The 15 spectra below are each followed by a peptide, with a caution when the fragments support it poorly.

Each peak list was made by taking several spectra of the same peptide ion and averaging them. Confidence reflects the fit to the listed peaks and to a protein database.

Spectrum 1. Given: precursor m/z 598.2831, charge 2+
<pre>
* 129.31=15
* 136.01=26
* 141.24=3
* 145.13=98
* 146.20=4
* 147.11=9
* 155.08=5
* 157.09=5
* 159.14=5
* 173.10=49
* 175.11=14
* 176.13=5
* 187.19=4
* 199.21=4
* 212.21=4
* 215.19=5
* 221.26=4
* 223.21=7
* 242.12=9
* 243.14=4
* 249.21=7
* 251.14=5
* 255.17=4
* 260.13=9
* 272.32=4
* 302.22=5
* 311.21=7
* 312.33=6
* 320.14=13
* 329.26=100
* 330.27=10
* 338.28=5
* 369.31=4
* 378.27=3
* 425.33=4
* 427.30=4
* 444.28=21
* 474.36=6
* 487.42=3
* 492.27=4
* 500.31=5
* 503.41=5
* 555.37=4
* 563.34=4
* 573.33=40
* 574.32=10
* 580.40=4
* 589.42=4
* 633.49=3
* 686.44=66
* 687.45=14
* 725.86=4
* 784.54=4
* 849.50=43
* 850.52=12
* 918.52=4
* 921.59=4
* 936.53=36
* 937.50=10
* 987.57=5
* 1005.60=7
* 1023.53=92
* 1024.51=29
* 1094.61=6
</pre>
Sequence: TASSYLEDGPR, probability 99%
PTMs: none
Fragment annotation:
175.11 y1
272.32 y2
329.26 y3
444.28 y4
573.33 y5
686.44 y6
849.50 y7
425.33 y7²⁺
936.53 y8
1023.53 y9
1094.61 y10
173.10 b2
260.13 b3
157.09 y1-H2O
255.17 y2-NH3
311.21 y3-H2O
427.30 y4-NH3
555.37 y5-H2O
918.52 y8-H2O
1005.60 y9-H2O
155.08 b2-H2O
242.12 b3-H2O
492.27 b5-H2O
145.13 a2
589.42 precursor-H2O²⁺
136.01 imm. Y
574.32 y5 isotope
687.45 y6 isotope
850.52 y7 isotope
937.50 y8 isotope
1024.51 y9 isotope

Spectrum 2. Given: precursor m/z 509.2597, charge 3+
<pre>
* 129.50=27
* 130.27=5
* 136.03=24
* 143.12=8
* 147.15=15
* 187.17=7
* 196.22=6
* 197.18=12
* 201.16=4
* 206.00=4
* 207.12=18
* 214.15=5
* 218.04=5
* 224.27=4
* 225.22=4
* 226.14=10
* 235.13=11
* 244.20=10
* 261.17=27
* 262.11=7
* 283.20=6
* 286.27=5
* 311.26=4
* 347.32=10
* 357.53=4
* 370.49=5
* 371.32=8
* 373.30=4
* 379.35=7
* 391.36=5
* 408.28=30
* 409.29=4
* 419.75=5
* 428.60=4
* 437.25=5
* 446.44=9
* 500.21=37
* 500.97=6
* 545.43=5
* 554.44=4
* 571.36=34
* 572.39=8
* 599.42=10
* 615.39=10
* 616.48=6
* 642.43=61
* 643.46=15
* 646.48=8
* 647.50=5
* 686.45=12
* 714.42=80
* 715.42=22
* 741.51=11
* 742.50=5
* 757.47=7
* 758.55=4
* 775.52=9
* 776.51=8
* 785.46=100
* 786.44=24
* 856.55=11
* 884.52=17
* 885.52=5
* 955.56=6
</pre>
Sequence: VDRVEDAVAYFNK, probability 99%
PTMs: none
Fragment annotation:
147.15 y1
261.17 y2
408.28 y3
571.36 y4
286.27 y4²⁺
642.43 y5
741.51 y6
599.42 b5
714.42 b6
785.46 b7
884.52 b8
955.56 b9
244.20 y2-NH3
391.36 y3-NH3
197.18 b2-H2O
187.17 a2
371.32 b3 or y6²⁺
136.03 imm. Y
409.29 y3 isotope
572.39 y4 isotope
643.46 y5 isotope
715.42 b6 isotope
742.50 y6 isotope
786.44 b7 isotope
885.52 b8 isotope

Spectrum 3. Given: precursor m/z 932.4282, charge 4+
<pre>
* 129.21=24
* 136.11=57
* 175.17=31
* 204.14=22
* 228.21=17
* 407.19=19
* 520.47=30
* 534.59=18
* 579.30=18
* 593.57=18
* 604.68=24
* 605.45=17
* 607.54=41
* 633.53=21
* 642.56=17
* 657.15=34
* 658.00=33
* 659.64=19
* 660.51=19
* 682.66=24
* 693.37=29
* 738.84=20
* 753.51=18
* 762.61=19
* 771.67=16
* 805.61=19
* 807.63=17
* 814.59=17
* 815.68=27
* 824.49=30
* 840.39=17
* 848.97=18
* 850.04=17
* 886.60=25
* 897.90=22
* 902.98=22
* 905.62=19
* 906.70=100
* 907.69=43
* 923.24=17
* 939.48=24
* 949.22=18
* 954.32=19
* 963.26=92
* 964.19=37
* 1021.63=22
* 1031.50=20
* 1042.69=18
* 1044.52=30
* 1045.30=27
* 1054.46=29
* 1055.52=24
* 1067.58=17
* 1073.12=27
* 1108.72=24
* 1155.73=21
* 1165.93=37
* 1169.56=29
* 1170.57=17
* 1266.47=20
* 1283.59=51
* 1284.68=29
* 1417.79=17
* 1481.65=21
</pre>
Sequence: THLGHLLNPGDHALGYDLYGAN(deam)LNDDDMNTAMTR, probability 65%; THLGHLLNPGDHALGYDLYGANLN(deam)DDDMNTAMTR, probability 30%
Fragment annotation, assuming the first:
175.17 y1
407.19 y3
204.14 y3²⁺
579.30 y5
693.37 y6
824.49 y7
939.48 y8
1054.46 y9
1169.56 y10
1283.59 y11
886.60 b8
1155.73 b11
682.66 b13²⁺
848.97 b16²⁺
906.70 b17²⁺
963.26 b18²⁺
1044.52 b19²⁺
1073.12 b20²⁺
1108.72 b21²⁺
1165.93 b22²⁺
815.68 b23³⁺
642.56 y11²⁺ or b18³⁺
136.11 imm. Y
1055.52 y9 isotope
1170.57 y10 isotope
1284.68 y11 isotope

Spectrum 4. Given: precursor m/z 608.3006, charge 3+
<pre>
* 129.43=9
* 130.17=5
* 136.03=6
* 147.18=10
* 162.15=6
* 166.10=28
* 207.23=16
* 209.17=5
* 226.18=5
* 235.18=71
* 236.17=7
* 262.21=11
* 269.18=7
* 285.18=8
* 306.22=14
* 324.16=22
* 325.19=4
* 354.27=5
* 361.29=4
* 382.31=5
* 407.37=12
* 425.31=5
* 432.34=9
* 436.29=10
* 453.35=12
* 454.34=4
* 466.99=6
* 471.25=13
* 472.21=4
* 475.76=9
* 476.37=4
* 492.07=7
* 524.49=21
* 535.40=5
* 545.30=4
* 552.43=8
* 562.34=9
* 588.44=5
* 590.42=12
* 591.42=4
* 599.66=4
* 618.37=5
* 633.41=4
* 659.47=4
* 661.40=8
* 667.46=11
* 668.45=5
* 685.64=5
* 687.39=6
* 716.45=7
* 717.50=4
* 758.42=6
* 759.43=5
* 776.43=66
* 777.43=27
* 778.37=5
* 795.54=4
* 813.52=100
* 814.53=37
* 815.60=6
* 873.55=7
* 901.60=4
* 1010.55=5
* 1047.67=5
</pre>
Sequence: TGFFHADPHPGNLAVDK, probability 99%
PTMs: none
Fragment annotation:
147.18 y1
262.21 y2
361.29 y3
432.34 y4
659.47 y6
716.45 y7
813.52 y8
407.37 y8²⁺
475.76 y9²⁺
1047.67 y10
524.49 y10²⁺
306.22 b3
453.35 b4
590.42 b5
661.40 b6
776.43 b7
873.55 b8
1010.55 b9
130.17 y1-NH3
795.54 y8-H2O
436.29 b4-NH3
758.42 b7-H2O
425.31 a4
562.34 a5
633.41 a6
454.34 b4 isotope
591.42 b5 isotope
717.50 y7 isotope
777.43 b7 isotope
814.53 y8 isotope

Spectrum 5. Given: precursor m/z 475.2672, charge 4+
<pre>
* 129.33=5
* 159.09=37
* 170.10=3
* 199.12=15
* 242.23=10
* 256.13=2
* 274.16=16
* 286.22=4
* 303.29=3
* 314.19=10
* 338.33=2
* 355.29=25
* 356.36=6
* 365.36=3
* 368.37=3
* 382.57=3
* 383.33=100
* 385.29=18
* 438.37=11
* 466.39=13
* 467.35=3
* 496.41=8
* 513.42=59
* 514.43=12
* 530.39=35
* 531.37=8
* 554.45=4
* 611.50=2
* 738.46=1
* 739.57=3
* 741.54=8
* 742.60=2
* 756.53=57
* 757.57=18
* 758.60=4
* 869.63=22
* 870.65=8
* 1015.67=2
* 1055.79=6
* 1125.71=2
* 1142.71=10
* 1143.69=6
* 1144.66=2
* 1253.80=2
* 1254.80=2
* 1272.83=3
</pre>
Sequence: RILM(ox)PESWIGWPLRK, probability 98%
PTMs: oxidation on M4
Protein match: NAD(P)H-quinone oxidoreductase subunit J, chloroplastic (ndhJ, P19124)
Fragment annotation:
303.29 y2
513.42 y4
756.53 y6
869.63 y7
1055.79 y8
383.33 b3
530.39 b4
314.19 b5²⁺
286.22 y2-NH3
496.41 y4-NH3
1253.80 y10-H2O
365.36 b3-H2O
242.23 a2
355.29 a3
1142.71 y9 or b9
159.09 imm. W
514.43 y4 isotope
531.37 b4 isotope
757.57 y6 isotope
870.65 y7 isotope
1254.80 y10-H2O isotope

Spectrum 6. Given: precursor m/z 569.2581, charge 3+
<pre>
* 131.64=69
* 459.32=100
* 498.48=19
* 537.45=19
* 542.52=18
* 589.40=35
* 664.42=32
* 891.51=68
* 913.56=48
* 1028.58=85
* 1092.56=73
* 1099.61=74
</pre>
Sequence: SANAAQAN(deam)M(ox)ELEFHR, probability 30%; SAN(deam)AAQANM(ox)ELEFHR, probability 15%; SANAAQ(deam)ANM(ox)ELEFHR, probability 10%; none of these, probability 45%
Fragment annotation, assuming the first:
459.32 y3
1092.56 y8

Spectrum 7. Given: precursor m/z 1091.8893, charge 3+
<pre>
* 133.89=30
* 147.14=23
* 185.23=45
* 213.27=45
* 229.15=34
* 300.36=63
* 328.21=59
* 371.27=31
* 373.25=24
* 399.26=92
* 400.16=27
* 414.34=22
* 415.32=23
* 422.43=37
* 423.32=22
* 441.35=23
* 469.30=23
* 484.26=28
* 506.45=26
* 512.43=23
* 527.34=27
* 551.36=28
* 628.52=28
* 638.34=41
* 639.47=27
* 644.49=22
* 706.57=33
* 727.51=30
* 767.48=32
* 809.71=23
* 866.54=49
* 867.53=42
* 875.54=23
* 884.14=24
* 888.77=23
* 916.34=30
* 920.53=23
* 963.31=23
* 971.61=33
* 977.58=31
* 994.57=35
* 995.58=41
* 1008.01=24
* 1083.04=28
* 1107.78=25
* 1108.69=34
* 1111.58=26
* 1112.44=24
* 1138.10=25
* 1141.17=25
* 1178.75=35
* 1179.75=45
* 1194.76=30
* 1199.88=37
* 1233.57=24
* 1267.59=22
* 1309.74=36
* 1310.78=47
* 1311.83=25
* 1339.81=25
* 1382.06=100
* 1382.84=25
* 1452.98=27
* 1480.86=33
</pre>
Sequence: VIDALPVTAHPMTQFTAGIMALQ(deam)VESEFQK, probability 80%; VIDALPVTAHPMTQ(deam)FTAGIMALQVESEFQK, probability 15%
Fragment annotation, assuming the first:
147.14 y1
422.43 y3
551.36 y4
638.34 y5
767.48 y6
866.54 y7
995.58 y8
1108.69 y9
1179.75 y10
1310.78 y11
1480.86 y13
1233.57 y22²⁺
1382.06 y25²⁺
213.27 b2
328.21 b3
399.26 b4
512.43 b5
809.71 b8
888.77 b17-H2O²⁺
1309.74 b25-H2O²⁺
185.23 a2
300.36 a3
400.16 b4 isotope
1311.83 y11 isotope

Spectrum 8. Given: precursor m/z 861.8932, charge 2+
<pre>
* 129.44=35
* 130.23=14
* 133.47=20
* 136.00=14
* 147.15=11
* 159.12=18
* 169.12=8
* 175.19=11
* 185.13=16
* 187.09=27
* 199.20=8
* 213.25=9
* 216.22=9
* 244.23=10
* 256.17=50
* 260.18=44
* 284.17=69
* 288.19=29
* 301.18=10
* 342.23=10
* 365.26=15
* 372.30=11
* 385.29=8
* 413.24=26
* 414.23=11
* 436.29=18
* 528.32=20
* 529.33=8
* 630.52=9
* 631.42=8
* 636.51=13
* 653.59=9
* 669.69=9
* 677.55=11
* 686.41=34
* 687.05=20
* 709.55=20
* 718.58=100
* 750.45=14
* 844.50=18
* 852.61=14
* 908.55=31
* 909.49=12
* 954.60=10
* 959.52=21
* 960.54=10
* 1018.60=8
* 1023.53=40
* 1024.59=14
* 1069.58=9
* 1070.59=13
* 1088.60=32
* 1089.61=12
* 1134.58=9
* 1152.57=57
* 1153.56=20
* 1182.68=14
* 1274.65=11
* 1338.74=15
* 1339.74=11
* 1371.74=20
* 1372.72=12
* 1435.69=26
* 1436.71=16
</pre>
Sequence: TWPWEDGTNSLAM(ox)AK, probability 99%
PTMs: oxidation on M13
Fragment annotation:
147.15 y1
365.26 y3
436.29 y4
636.51 y6
750.45 y7
908.55 y9
1023.53 y10
1152.57 y11
1338.74 y12
1435.69 y13
718.58 y13²⁺
288.19 b2
385.29 b3
1134.58 y11-H2O
1069.58 b9-H2O
260.18 a2
159.12 imm. W
909.49 y9 isotope
1024.59 y10 isotope
1153.56 y11 isotope
1339.74 y12 isotope
1436.71 y13 isotope

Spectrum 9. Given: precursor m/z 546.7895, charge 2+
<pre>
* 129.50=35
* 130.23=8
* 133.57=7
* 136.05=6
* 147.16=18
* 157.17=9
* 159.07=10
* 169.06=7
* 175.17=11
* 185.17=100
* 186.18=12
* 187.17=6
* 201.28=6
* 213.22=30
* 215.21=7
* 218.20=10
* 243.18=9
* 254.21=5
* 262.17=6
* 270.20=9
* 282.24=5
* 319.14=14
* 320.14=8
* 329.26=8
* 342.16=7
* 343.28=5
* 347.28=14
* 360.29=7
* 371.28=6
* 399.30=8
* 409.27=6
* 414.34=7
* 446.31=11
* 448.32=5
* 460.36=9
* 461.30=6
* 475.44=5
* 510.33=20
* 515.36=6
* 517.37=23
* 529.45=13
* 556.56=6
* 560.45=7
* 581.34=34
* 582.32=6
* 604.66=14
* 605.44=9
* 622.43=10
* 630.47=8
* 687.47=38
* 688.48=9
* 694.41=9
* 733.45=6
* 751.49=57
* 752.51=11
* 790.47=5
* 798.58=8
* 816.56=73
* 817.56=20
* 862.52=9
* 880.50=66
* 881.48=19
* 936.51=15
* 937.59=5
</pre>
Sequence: VIEGLATM(ox)SR, probability 99%
PTMs: oxidation on M8
Fragment annotation:
175.17 y1
262.17 y2
409.27 y3
510.33 y4
581.34 y5
694.41 y6
751.49 y7
880.50 y8
213.22 b2
342.16 b3
399.30 b4
157.17 y1-H2O
733.45 y7-H2O
185.17 a2
371.28 a4
582.32 y5 isotope
752.51 y7 isotope
881.48 y8 isotope

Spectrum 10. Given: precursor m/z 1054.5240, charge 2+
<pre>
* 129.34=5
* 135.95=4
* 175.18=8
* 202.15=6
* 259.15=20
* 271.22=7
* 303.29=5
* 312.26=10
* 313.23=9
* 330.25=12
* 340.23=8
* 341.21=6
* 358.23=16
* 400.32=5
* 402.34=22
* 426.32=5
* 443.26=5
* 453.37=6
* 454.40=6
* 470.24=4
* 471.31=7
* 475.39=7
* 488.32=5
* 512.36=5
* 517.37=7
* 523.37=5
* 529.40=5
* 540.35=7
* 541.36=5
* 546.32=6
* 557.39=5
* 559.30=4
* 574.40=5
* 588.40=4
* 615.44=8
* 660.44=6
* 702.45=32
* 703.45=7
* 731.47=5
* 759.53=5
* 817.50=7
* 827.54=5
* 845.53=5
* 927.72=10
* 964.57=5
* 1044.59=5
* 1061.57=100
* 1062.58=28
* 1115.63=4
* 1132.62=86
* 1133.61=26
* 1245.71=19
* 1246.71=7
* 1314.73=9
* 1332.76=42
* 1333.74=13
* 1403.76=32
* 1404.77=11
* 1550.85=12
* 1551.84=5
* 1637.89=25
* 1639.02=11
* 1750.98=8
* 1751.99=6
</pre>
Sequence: SNGVISFASIAPFDNADVQR, probability 99%
PTMs: none
Fragment annotation:
175.18 y1
303.29 y2
402.34 y3
517.37 y4
588.40 y5
702.45 y6
817.50 y7
964.57 y8
1061.57 y9
1132.62 y10
1245.71 y11
1332.76 y12
1403.76 y13
1550.85 y14
1637.89 y15
1750.98 y16
202.15 b2
259.15 b3
358.23 b4
471.31 b5
1044.59 y9-NH3
1115.63 y10-NH3
1314.73 y12-H2O
340.23 b4-H2O
453.37 b5-H2O
454.40 b5-NH3
540.35 b6-H2O
759.53 b8-NH3
845.53 b9-H2O
330.25 a4
443.26 a5
703.45 y6 isotope
1062.58 y9 isotope
1133.61 y10 isotope
1246.71 y11 isotope
1333.74 y12 isotope
1404.77 y13 isotope
1551.84 y14 isotope
1639.02 y15 isotope
1751.99 y16 isotope

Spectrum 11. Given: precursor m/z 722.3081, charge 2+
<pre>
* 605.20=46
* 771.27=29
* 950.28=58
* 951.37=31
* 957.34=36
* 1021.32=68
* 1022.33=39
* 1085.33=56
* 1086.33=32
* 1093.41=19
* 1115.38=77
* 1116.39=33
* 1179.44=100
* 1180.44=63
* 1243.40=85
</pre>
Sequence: TVSAADM(ox)M(ox)DLSDR, probability 90%
PTMs: oxidation on M7 and oxidation on M8
Fragment annotation:
605.20 y5
1085.33 y9
1243.40 y11
1086.33 y9 isotope

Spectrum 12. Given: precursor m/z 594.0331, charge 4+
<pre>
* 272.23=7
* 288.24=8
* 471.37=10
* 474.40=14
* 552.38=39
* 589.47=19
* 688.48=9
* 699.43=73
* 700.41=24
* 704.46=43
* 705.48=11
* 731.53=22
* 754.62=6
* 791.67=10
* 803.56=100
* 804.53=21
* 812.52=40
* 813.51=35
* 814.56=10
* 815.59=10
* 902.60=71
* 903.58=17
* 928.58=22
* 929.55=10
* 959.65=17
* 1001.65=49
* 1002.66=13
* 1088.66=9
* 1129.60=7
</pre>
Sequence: RHEEFLQSFAEADTLDEAHK, probability 90%
PTMs: none
Fragment annotation:
813.51 y7
928.58 y8
552.38 b4
699.43 b5
812.52 b6
902.60 y16-H2O²⁺
700.41 b5 isotope
814.56 y7 isotope
929.55 y8 isotope

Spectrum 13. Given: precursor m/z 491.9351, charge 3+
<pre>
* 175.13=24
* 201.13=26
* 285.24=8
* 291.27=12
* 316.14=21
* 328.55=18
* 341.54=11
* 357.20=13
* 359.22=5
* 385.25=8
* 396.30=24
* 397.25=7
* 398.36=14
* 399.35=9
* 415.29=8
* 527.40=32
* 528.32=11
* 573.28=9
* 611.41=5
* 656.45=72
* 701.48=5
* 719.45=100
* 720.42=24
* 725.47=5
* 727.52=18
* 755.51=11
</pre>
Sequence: RKLEEVSADAEVK, probability 90%
PTMs: none
Fragment annotation:
719.45 y7
285.24 b2
398.36 b3
527.40 b4
656.45 b5
755.51 b6
357.20 y3-H2O
701.48 y7-H2O
528.32 b4 isotope
720.42 y7 isotope

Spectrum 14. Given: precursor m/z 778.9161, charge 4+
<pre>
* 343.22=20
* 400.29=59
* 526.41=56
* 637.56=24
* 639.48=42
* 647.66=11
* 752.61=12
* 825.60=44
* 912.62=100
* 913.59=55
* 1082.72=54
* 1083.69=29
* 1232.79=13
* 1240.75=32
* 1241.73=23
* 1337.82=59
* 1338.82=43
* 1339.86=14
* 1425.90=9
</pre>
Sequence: VGWGPN(deam)GLLVHSGSLVNSPGTGLSSVIHIEK, probability 80%; VGWGPNGLLVHSGSLVN(deam)SPGTGLSSVIHIEK, probability 10%
Fragment annotation, assuming the first:
526.41 y4
639.48 y5
825.60 y7
912.62 y8
1082.72 y10
1240.75 y12
1337.82 y13
343.22 b3
400.29 b4
913.59 y8 isotope
1083.69 y10 isotope
1241.73 y12 isotope
1338.82 y13 isotope

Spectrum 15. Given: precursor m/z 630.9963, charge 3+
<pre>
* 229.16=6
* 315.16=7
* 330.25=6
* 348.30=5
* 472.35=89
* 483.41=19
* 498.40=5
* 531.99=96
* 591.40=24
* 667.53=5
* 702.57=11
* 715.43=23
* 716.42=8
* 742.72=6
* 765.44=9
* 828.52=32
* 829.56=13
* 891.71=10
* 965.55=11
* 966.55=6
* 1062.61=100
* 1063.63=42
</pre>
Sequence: VGM(ox)LAELVPHLQDPEAR, probability 90%
PTMs: oxidation on M3
Fragment annotation:
472.35 y4
715.43 y6
828.52 y7
965.55 y8
483.41 y8²⁺
1062.61 y9
531.99 y9²⁺
702.57 y12²⁺
229.16 y2-NH3
716.42 y6 isotope
966.55 y8 isotope

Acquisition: The sample is from Zea mays. The experiment used HCD for fragmentation. Fragment tolerance: 0.5 m/z.